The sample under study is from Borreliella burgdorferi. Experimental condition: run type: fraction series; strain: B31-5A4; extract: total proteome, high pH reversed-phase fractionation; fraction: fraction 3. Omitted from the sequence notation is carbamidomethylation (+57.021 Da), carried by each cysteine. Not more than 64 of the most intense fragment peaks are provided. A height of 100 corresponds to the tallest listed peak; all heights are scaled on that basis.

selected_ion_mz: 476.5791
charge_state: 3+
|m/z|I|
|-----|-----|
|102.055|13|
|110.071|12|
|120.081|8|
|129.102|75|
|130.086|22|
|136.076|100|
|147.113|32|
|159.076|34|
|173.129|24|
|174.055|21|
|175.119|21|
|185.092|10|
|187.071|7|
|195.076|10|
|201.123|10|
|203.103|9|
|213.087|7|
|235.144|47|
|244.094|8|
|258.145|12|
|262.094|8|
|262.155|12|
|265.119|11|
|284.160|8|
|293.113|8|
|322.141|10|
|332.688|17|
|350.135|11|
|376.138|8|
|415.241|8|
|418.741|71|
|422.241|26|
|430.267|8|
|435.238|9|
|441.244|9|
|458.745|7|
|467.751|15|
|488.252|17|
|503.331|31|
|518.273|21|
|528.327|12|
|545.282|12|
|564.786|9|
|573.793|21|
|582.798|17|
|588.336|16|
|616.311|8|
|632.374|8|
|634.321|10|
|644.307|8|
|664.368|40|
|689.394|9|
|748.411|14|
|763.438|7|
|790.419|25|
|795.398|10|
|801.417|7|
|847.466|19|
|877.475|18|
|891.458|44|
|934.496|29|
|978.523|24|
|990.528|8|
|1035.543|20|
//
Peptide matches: no reliable match
Precursor neutral mass: 1426.715 Da